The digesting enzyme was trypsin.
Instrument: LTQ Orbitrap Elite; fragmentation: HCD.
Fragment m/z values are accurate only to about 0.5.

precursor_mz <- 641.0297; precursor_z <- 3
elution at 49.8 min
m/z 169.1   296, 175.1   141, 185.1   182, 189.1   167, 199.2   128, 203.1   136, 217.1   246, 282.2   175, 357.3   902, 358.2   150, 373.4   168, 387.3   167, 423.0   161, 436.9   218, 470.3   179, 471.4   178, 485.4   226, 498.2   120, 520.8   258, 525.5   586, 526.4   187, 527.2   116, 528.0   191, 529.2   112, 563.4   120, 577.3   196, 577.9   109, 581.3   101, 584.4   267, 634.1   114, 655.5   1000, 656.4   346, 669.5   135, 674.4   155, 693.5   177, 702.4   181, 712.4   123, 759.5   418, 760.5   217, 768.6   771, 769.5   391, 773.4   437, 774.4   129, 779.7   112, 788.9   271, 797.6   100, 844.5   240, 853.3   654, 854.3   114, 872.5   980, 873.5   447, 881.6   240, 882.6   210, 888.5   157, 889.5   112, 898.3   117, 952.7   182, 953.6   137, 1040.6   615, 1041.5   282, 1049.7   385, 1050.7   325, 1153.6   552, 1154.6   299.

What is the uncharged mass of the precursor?
1920.067 Da, calculated as (m/z − 1.00728) × 3.

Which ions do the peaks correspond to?
655.5 y6, 872.5 b8, 357.3 y3, 768.6 y7, 853.3 y16²⁺, 1040.6 b10, 525.5 y10²⁺, 1153.6 b11, 873.5 b8 iso1, 773.4 b7, 769.5 y7 iso1, 1049.7 y10, 656.4 y6 iso1, 1050.7 y10 iso1, 1154.6 b11 iso1, 1041.5 b10 iso1, 788.9 y15²⁺, 584.4 y5, 520.8 b10²⁺, 217.1 b2, 881.6 y8, 485.4 b9²⁺, 436.9 b8²⁺, 577.3 b11²⁺, 952.7 y9, 702.4 y13²⁺, 470.3 y4, 189.1 a2, 387.3 b7²⁺, 674.4 b6, 358.2 y3 iso1, 953.6 y9 iso1, 669.5 b13²⁺, 774.4 b7 iso1, 634.1 b12²⁺

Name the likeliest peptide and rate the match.
SEEGDRVVPALIANIPIK (99%)

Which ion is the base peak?
The signal at m/z 655.5 is annotated y6: the last 6 residues (ANIPIK), charge 1+.

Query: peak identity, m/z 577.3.
m/z 577.3 is b11²⁺: the first 11 residues (SEEGDRVVPAL), charge 2+.

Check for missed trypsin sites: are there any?
Missed cleavages: 1; C-terminal to R6.

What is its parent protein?
Cell division topological specificity factor (minE, B8I6C0, Ruminiclostridium cellulolyticum), residues 70 to 87.